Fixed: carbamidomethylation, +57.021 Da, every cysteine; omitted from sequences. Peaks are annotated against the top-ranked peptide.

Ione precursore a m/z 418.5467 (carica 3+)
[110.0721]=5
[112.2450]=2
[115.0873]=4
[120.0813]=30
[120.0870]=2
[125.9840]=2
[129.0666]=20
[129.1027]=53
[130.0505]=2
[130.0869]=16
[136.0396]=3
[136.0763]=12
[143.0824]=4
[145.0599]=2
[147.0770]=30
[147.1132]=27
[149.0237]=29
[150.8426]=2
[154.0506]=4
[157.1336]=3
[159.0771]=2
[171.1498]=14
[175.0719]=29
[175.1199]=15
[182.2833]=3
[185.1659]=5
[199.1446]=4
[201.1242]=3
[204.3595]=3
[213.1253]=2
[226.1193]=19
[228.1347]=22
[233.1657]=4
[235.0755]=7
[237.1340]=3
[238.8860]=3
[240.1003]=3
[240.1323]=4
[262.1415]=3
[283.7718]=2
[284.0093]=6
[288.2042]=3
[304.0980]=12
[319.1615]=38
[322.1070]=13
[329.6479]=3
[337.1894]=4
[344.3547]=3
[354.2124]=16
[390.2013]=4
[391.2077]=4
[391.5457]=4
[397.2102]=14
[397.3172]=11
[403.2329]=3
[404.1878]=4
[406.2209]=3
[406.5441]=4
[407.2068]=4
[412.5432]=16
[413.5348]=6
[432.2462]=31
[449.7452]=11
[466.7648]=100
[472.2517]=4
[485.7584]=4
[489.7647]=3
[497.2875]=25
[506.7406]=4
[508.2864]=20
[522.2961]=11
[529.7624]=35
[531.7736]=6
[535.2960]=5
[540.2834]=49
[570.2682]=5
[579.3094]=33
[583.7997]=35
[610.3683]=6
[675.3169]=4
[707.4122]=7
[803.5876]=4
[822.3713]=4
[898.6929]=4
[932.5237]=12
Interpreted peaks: {"120.0813": "imm(F)", "129.1027": "y1-H2O", "130.0869": "y1-NH3", "147.0770": "a2", "147.1132": "y1", "175.0719": "b2", "226.1193": "int(PQ)", "235.0755": "int(SM[Oxidation])", "262.1415": "y2", "304.0980": "b3-H2O", "319.1615": "y3", "322.1070": "b3", "329.6479": "b6-NH3²⁺", "354.2124": "y6²⁺", "397.2102": "parent-CH4SO³⁺", "412.5432": "parent-H2O³⁺", "432.2462": "y4", "466.7648": "y8²⁺", "508.2864": "y9-CH4SO²⁺", "531.7736": "y9-NH3²⁺", "540.2834": "y9²⁺", "579.3094": "y5", "583.7997": "y10²⁺", "675.3169": "b6", "707.4122": "y6", "932.5237": "y8"}
Putative IDs: {"SSM[Oxidation]PQKFLGDK": "99%"}
Precursor error: +4.9 ppm | Measured neutral mass: 1252.618 Da

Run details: The sample is from Homo sapiens. Digest: trypsin. Spectra were acquired by HCD fragmentation.